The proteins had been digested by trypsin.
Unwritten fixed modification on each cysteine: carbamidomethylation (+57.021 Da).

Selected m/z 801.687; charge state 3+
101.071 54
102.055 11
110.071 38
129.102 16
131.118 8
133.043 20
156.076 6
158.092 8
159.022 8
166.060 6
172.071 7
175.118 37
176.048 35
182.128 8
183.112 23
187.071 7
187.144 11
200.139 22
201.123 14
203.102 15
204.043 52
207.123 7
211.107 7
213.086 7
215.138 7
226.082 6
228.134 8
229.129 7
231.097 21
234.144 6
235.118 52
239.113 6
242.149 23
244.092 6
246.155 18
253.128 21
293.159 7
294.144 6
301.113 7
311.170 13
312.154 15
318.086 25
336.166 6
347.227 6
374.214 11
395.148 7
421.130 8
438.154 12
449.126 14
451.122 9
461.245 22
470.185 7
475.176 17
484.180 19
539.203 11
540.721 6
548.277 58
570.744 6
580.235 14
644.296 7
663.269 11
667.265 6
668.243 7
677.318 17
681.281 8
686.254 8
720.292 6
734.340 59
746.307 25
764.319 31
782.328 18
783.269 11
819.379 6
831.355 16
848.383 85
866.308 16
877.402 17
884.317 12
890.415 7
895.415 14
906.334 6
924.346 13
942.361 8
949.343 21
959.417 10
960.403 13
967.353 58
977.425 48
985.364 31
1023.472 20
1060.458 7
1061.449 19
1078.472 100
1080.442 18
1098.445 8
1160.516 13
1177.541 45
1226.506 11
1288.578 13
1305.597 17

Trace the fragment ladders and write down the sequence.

The precursor, m/z 801.687 with charge state 3+, has neutral mass 2402.039 Da.

With water plus a proton (19.018) as the starting point, the y ladder from the C-terminus reads:
y1 175.118: +156.100 = R
y2 246.155: +71.037 = A
y3 374.214: +128.059 = Q
y4 461.245: +87.031 = S
y5 548.277: +87.032 = S
y6 677.318: +129.041 = E
y7 734.340: +57.022 = G
y8 848.383: +114.043 = N
y9 977.425: +129.042 = E
y10 1078.472: +101.047 = T
y11 1177.541: +99.069 = V
y12 1305.597: +128.056 = Q
From the last y ion to the intact peptide (MH+): 1097.45 = a gap, left open

b ladder, starting at 1.007 for a proton, read from the N-terminus:
b1 204.043: +203.036 = C(+57.02) with the terminal +43.01
b3 438.154: +234.111 = perhaps A + Y, or F + S, or H + P (order unknown)
b4 539.203: +101.049 = T
b5 668.243: +129.040 = E
b6 783.269: +115.026 = D
b7 884.317: +101.048 = T
b8 985.364: +101.047 = T
b9 1098.445: +113.081 = L/I
b10 1226.506: +128.061 = Q

Together the steps give [Carbamyl]-C[234.111]TEDTTLQVTENGESSQAR, with each open stretch written as its mass. L stands for leucine or isoleucine, which have the same mass.

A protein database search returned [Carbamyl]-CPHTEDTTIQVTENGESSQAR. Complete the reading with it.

The gap of 234.111 is PH, calculated 234.112.
Peptide mass: 2402.040 Da (calculated).

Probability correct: 0.85
Fragment matches: 1078.472 y10; 848.383 y8; 734.340 y7; 967.353 b8-H2O; 548.277 y5; 101.071 immonium Q; 204.043 b1; 235.118 int. PH; 977.425 y9; 1177.541 y11; 110.071 immonium H; 175.118 y1; 176.048 a1; 985.364 b8; 183.112 int. VT-H2O; 242.149 int. IQ; 200.139 int. QV-CO; 461.245 y4; 231.097 int. TE; 133.043 immonium C(cam); 484.180 b8-H2O^2; 1061.449 y10-NH3; 1080.442 b9-H2O; 246.155 y2; 1305.597 y12; 677.318 y6; 831.355 y8-NH3; 866.308 b7-H2O; 203.102 int. TT; 580.235 int. PHTED; 201.123 int. VT; 1288.578 y12-NH3; 960.403 y9-NH3; 1160.516 y11-NH3; 884.317 b7; 438.154 b3; 102.055 immonium E; 539.203 b4; 1226.506 b10; 783.269 b6; 374.214 y3; 187.144 int. TI-CO; 959.417 y9-H2O; 158.092 y1-NH3; 228.134 int. QV; 681.281 int. PHTEDT; 1098.445 b9; 1060.458 y10-H2O; 172.071 int. NG; 668.243 b5; 301.113 int. ENG; 187.071 int. GE; 215.138 int. TI; 229.129 y2-NH3; 213.086 int. TE-H2O; 207.123 int. PH-CO; 644.296 y12-H2O^2; 336.166 int. PHT; 244.092 int. EN; 239.113 int. HT; 226.082 int. EN-H2O; 540.721 b9-H2O^2